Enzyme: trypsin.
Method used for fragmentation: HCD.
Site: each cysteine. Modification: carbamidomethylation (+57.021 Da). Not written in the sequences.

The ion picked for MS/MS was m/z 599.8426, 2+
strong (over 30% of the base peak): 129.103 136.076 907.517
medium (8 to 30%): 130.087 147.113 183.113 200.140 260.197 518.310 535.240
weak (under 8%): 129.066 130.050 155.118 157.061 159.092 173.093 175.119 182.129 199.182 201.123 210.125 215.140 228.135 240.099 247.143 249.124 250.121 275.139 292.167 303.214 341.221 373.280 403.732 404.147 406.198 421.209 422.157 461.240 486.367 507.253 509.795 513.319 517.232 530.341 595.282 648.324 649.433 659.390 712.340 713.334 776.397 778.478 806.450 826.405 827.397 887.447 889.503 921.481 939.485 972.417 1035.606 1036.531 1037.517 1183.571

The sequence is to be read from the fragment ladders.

The precursor m/z of 599.8426 at charge 2+ translates to a neutral mass of 1197.671 Da.

y series, read from the C-terminus, starting from water plus a proton (19.018):
y1 147.113: +128.095 = K
y2 260.197: +113.084 = L/I
y3 373.280: +113.083 = L/I
y4 486.367: +113.087 = L/I
y5 649.433: +163.066 = Y
y6 778.478: +129.045 = E
y7 907.517: +129.039 = E
y8 1035.606: +128.089 = K
Beyond the last y ion, up to the whole peptide (MH+): 163.07 = Y

b series | from N-terminus | start H+ (1.007):
b2 292.167: +291.160 = tentatively K + Y, order unknown
b3 421.209: +129.042 = E
b? 826.405: +405.196 = an open gap
b? 939.485: +113.080 = L/I
Final b -> MH+ less water: 241.18 = tentatively K + L/I, order unknown

The matched sequence, YKEEYLIIK, has a theoretical mass of 1197.665 Da. Note that the steps do not separate L from I.

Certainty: 99%
Fragment matches:
mz,ion
147.113,y1
260.197,y2
373.280,y3
486.367,y4
649.433,y5
778.478,y6
907.517,y7
1035.606,y8
518.310,y8^2
292.167,b2
421.209,b3
826.405,b6
939.485,b7
129.103,y1-18
130.087,y1-17
889.503,y7-18
509.795,y8-17^2
275.139,b2-17
921.481,b7-18
461.240,b7-18^2
404.147,int. EEY-18
406.198,int. EYL
422.157,int. EEY
535.240,int. EEYL
136.076,imm Y